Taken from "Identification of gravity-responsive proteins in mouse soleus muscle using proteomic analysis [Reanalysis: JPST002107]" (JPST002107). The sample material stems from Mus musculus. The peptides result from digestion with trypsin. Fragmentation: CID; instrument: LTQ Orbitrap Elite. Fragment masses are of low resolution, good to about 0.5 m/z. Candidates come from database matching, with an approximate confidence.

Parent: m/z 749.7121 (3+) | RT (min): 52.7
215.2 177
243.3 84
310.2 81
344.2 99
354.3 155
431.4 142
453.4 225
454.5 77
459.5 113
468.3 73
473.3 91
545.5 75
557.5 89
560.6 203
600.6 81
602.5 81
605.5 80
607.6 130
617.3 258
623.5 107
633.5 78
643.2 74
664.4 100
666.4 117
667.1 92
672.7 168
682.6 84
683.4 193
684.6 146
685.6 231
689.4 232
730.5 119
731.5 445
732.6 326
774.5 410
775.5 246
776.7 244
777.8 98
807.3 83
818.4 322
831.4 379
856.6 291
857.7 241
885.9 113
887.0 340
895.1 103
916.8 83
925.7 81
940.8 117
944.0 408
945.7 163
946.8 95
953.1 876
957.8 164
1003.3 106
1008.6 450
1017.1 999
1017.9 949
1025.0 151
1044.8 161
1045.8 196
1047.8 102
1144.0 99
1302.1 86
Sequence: TLEDQLSEVK(+57.02)TKEEEQQR - 0.60 / TLEDQLSEVKTK(+57.02)EEEQQR - 0.25
Localization is not certain.
Protein match: Myosin-4 (Myh4, Q5SX39); Protein positions: 1255-1272; Neutral mass: 2246.114 Da
Annotation under the best match: 215.2: b2; 344.2: b3; 431.4: y3; 617.3: y9++; 666.4: y10++; 683.4: b6-NH3; 689.4: y5; 774.5: y12++; 818.4: y6; 831.4: y13++; 895.1: y14++; 1017.1: y16++; 1047.8: y8